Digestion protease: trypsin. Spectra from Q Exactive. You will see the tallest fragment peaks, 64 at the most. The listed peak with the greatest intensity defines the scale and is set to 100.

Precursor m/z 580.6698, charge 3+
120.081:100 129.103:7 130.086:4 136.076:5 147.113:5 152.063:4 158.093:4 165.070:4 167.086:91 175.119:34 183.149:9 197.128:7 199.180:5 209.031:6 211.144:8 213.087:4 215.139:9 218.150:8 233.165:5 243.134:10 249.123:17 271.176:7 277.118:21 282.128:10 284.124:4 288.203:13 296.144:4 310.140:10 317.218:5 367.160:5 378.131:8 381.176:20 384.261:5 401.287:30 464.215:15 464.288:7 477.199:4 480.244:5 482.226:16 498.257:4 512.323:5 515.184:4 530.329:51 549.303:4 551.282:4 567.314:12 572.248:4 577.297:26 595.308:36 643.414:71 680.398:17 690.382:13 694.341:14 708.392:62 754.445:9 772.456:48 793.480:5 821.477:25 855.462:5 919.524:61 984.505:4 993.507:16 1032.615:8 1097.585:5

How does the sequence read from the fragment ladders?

The neutral mass calculated from the precursor m/z 580.6698 and charge 3+ is 1738.988 Da.

Reading the y ions from the C-terminus, with water plus a proton (19.018) as the start:
y1 175.119: +156.101 = R
y2 288.203: +113.084 = L/I
y3 401.287: +113.084 = L/I
y4 530.329: +129.042 = E
y5 643.414: +113.085 = L/I
y6 772.456: +129.042 = E
y7 919.524: +147.068 = F
y8 1032.615: +113.091 = L/I
Step from the final y ion to the whole peptide (MH+): 707.38 = unidentified residues

For the b series, read from the N-terminus and start from a proton (1.007):
b2 211.144: +210.137 = a gap that fits L/I + P (order open)
b ion 595.308: +384.164 = unidentified residues
b ion 708.392: +113.084 = L/I
b ion 821.477: +113.085 = L/I
b ion 1097.585: +276.108 = a gap that fits E + F (order open)

Combined: <210.137><384.164>LLFELELLR. These steps give only the mass of each gap. Read L as L or I.

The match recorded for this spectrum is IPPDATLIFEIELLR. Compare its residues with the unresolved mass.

210.137: IP, 210.137 by calculation
384.164: PDAT, 384.164 by calculation
Peptide mass: 1738.987 Da (calculated).

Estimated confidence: 0.99
Annotated peaks: Imm-F at 120.081 | y1-NH3 at 158.093 | y1 at 175.119 | a2 at 183.149 | internal TL-H2O at 197.128 | b2 at 211.144 | internal PD at 213.087 | internal TL at 215.139 | internal EI at 243.134 | internal FE-CO at 249.123 | y2-NH3 at 271.176 | internal FE at 277.118 | internal PDA at 284.124 | y2 at 288.203 | internal PPD at 310.140 | internal PPDA at 381.176 | y3-NH3 at 384.261 | y3 at 401.287 | internal PPDAT at 482.226 | internal PDATL at 498.257 | y4-H2O at 512.323 | y4 at 530.329 | a6 at 567.314 | b6-H2O at 577.297 | b6 at 595.308 | y5 at 643.414 | a7 at 680.398 | b7-H2O at 690.382 | b7 at 708.392 | y6-H2O at 754.445 | y6 at 772.456 | a8 at 793.480 | b8 at 821.477 | y7 at 919.524 | y8 at 1032.615 | b10 at 1097.585